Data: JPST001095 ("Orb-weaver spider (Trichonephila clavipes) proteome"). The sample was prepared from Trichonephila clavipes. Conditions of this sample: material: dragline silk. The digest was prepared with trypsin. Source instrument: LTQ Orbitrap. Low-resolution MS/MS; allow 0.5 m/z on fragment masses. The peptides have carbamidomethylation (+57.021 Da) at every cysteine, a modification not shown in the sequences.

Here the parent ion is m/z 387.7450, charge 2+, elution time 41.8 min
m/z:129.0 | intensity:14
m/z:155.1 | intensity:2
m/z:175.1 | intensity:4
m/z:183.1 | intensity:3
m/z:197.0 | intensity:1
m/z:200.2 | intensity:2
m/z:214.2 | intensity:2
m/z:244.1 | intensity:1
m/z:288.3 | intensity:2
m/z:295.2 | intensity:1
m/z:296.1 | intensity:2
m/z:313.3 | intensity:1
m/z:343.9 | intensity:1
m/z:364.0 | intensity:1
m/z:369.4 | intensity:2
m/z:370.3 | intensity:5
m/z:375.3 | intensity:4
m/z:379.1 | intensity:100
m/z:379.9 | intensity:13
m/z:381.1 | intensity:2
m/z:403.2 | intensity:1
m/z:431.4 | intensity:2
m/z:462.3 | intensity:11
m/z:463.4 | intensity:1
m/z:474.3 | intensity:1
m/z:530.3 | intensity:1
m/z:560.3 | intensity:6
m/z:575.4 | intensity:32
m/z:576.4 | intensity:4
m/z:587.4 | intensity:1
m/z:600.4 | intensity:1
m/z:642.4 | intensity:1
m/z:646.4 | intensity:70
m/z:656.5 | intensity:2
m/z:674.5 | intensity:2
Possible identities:
- KALSSLR (confidence 99%)
Theoretical neutral mass: 773.4759 Da | Mass error: -0.6 ppm | Cleavages seen: 5 of 6 | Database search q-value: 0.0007 | Neutral mass: 773.475 Da
Assigned peaks: {"y1": 175.1, "b2-NH3": 183.1, "b2": 200.2, "y3": 375.3, "parent-H2O^2+": 379.1, "y4": 462.3, "y4 M+1": 463.4, "y5": 575.4, "y5 M+1": 576.4, "y6": 646.4}